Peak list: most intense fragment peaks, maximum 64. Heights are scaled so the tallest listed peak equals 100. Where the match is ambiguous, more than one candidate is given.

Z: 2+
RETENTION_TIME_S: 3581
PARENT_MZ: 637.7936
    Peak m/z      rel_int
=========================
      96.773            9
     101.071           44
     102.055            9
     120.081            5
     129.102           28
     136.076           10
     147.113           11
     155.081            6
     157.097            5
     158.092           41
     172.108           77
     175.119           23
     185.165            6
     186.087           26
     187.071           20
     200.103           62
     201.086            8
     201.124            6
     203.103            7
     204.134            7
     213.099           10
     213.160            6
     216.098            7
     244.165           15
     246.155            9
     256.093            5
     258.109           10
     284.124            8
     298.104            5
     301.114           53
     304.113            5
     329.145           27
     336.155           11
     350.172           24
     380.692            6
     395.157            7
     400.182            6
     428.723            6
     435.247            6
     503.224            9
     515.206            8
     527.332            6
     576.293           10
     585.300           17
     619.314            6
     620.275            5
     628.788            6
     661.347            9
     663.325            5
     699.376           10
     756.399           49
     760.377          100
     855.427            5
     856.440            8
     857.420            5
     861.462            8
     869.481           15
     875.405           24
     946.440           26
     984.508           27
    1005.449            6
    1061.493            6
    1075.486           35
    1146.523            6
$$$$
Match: [Carbamidomethyl]-AAEADPSQAAMR (moderate)
Identified fragments:
a1 101.071
imm(E) 102.055
y1-NH3 158.092
a2 172.108
y1 175.119
AD internal 187.071
b2 200.103
AE internal 201.086
SQ internal 216.098
ADP internal 284.124
b3 329.145
y7++ 380.692
b4 400.182
b5 515.206
y5 576.293
p-H2O++ 628.788
y6 663.325
y7 760.377
y8 875.405
y9 946.440
y10 1075.486
y11 1146.523

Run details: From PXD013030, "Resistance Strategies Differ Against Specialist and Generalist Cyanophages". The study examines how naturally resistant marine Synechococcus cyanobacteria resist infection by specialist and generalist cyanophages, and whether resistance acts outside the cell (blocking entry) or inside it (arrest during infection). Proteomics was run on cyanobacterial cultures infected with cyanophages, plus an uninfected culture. Experimental condition: organism: Synechococcus; treatment: cyanophage infection. Digestion protease: trypsin. Data were collected with HCD fragmentation on Q Exactive.